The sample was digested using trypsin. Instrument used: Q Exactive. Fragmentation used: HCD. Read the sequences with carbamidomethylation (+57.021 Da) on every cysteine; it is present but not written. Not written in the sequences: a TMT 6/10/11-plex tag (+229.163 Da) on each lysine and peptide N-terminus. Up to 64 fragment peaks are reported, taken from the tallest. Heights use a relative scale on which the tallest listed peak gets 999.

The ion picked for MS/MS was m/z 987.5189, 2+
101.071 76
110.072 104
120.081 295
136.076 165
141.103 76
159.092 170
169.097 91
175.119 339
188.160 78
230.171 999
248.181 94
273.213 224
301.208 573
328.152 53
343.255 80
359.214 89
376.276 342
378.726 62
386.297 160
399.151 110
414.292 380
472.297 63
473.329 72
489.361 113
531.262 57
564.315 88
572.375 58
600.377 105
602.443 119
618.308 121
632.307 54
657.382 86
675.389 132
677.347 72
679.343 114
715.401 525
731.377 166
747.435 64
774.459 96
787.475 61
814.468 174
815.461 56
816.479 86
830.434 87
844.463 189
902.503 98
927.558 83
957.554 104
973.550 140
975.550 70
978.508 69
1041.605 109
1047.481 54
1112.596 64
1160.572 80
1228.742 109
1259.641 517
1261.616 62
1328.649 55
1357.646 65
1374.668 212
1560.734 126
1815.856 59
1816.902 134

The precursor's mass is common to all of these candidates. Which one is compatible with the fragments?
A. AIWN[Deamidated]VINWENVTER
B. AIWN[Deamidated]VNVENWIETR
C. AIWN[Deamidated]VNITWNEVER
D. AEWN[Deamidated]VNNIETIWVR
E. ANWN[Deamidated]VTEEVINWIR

AIWN[Deamidated]VINWENVTER (A). Number of matched b and y ions: 13 for A, 10 for B, 11 for C, 3 for D and 2 for E.

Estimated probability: 99%
Peak assignments:
230.171: intact tag
301.208: b1
715.401: b4
1259.641: y10
414.292: b2
175.119: y1
273.213: a1
1374.668: y11
814.468: b5
159.092: immonium W
386.297: a2
1560.734: y12
1041.605: b7
600.377: b3
927.558: b6
1160.572: y9
978.508: prec-H2O++
1357.646: y11-NH3
572.375: a3
1047.481: y8